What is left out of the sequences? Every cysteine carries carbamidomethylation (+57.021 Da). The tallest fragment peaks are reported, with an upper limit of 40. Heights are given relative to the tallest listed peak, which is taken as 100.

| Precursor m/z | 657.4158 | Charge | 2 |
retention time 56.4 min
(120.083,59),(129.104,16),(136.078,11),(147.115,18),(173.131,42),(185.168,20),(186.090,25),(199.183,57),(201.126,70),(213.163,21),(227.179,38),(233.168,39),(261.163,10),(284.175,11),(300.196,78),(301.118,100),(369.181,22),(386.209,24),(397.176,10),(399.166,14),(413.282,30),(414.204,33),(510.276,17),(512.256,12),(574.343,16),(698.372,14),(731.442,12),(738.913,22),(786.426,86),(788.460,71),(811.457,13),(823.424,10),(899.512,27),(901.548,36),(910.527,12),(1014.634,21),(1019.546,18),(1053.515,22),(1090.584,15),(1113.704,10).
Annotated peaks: 129.104 [y1-H2O] | 147.115 [y1] | 173.131 [a2] | 201.126 [b2] | 300.196 [b3] | 413.282 [b4] | 731.442 [y7] | 788.460 [y8] | 901.548 [y9] | 1014.634 [y10] | 1113.704 [y11]
Top candidate: SIVLIGGVDTVIK
Confidence: confident
Also possible: none found
PTMs: none; Chemical formula: C60H108N14O18; Share of listed intensity explained: 34%; Bonds covered: 6 of 12; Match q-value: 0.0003; Precursor neutral mass: 1312.817 Da; Order taken from the database: S1-I2, G7-I12
Another precursor seems to contribute: ANDIIPDWLQK (2+, m/z 656.86): 186.090 [b2] | 301.118 [b3] | 414.204 [b4] | 574.343 [y4] | 786.426 [y6] | 899.512 [y7]

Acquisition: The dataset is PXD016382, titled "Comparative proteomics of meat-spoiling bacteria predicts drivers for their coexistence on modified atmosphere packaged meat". Sample conditions: material: bacterial cells; medium: meat simulation medium; time: exponential growth phase. The sample was digested using trypsin. Data were collected with HCD fragmentation on Q Exactive HF-X.